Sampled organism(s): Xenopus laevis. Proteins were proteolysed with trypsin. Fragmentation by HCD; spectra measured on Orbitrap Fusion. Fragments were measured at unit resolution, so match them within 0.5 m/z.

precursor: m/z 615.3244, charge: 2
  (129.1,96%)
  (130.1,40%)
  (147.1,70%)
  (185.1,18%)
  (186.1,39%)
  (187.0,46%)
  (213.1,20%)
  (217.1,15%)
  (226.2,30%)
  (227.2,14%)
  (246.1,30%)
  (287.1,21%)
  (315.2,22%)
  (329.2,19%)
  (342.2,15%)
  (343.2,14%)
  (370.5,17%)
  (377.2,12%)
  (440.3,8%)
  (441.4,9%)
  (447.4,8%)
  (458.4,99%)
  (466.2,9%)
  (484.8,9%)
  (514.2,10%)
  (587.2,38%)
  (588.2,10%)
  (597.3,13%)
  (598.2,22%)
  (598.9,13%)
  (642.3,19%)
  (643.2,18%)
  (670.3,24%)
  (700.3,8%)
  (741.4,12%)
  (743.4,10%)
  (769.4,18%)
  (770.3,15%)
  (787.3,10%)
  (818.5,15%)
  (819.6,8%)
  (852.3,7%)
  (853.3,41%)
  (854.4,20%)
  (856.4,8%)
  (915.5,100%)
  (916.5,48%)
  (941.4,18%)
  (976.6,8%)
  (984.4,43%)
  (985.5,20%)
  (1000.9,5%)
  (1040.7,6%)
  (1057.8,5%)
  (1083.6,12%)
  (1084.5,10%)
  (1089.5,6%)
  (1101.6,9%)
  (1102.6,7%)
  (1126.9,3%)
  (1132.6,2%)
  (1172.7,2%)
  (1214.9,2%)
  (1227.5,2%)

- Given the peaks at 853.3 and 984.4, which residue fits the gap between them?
  For a gap of 131.1, the match is methionine (M), with residue mass 131.0.

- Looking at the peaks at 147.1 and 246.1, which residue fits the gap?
  The gap equals 99.0 and corresponds to valine (V), which has a residue mass of 99.1.

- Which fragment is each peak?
  y1 +K	147.1
y2 +V	246.1
y3 +M	377.2
y5 +PL	587.2
y7 +KC	818.5
y8 +P	915.5
y8^2	458.4
y10 +GE	1101.6
y11 +A	1172.7
b2 +GA	129.1
b3 +G	186.1
b4 +E	315.2
b9	853.3
b10 +M	984.4
a4	287.1
b11 or y10-H2O	1083.6
y5 13C	588.2
y7 13C	819.6
b9 13C	854.4
y8 13C	916.5
b10 13C	985.5
y10 13C	1102.6

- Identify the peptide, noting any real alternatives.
  GAGEPKCPLMVK [secure]

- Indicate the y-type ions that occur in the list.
  y1, y2, y3, y5, y7, y8, y10 and y11.

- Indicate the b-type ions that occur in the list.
  b2, b3, b4, b9 and b10.

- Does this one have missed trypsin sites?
  The sequence shows 1: after K6.